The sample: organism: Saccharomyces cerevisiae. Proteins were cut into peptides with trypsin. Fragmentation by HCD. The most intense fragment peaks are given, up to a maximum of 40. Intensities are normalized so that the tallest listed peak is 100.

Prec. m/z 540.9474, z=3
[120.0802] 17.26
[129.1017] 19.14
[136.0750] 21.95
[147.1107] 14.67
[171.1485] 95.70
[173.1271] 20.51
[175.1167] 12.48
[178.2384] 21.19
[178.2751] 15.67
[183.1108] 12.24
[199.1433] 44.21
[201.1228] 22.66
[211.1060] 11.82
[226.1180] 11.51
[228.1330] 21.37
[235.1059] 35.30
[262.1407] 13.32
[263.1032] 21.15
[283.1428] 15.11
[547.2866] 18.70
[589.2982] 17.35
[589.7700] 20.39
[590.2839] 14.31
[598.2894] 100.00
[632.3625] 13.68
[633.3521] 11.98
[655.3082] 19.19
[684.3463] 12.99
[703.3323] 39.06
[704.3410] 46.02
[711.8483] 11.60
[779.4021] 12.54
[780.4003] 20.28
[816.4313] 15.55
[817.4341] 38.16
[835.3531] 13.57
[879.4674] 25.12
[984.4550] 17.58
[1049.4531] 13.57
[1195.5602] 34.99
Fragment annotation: 147.1107 -> y1 | 262.1407 -> y2 | 547.2866 -> y4 | 684.3463 -> y5 | 984.4550 -> y7 | 1195.5602 -> y9 | 598.2894 -> y9++ | 655.3082 -> y10++ | 711.8483 -> y11++ | 199.1433 -> b2 | 129.1017 -> y1-H2O | 589.7700 -> y9-NH3++ | 703.3323 -> y11-NH3++ | 171.1485 -> a2 | 228.1330 -> int(LN)
Hits: {"VVLNPNNWHWVDK": "almost certain, 99%"}
Theoretical neutral mass: 1619.8209 Da
Explained intensity: 50%
Bond coverage: 8 of 12
Measured neutral mass: 1619.820 Da
Order not shown by the fragments: P5-N6, N7-W8, W10-V11